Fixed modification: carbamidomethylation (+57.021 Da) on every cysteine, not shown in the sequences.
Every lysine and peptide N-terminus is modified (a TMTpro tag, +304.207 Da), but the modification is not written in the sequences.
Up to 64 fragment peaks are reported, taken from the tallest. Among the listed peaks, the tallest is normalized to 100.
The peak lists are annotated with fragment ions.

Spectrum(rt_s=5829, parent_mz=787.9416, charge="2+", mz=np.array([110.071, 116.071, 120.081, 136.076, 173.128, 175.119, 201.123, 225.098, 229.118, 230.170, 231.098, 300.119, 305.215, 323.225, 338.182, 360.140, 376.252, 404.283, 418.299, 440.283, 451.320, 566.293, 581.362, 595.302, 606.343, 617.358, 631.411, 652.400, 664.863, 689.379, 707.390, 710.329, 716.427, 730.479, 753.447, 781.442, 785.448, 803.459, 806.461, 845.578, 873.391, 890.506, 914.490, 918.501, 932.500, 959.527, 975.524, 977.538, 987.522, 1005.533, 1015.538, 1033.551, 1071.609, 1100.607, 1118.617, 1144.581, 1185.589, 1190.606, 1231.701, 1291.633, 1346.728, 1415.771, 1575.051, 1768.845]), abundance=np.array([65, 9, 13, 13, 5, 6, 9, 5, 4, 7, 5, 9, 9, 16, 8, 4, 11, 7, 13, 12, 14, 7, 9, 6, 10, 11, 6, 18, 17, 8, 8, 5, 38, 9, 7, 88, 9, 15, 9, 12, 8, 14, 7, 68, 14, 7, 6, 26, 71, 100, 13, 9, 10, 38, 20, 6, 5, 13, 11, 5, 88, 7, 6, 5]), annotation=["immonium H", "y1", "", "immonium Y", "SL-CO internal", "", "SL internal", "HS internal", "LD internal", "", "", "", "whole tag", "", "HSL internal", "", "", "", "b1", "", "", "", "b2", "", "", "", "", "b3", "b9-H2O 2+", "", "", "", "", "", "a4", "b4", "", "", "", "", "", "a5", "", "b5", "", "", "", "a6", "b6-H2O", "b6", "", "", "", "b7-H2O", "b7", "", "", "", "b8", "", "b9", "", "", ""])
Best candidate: LYAEHSLLDLP
Confidence: high, 99%
Other possibilities: -
Modifications: only the fixed ones; Chemical formula: C67[13C]7H116N14[15N]2O21; Calculated mass: 1573.8676 Da; Explained intensity: 65%; Bonds covered: 10 of 10; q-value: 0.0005; Protein match: Ceramide-1-phosphate transfer protein (Cptp, Q5XIS2); Location: 206-216; Species: Rattus norvegicus

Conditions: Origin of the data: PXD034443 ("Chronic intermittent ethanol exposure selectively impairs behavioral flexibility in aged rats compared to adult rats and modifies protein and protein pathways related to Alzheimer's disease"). The sample analysed here came from Rattus norvegicus. The enzyme used for digestion was trypsin. Data acquired on Q Exactive HF.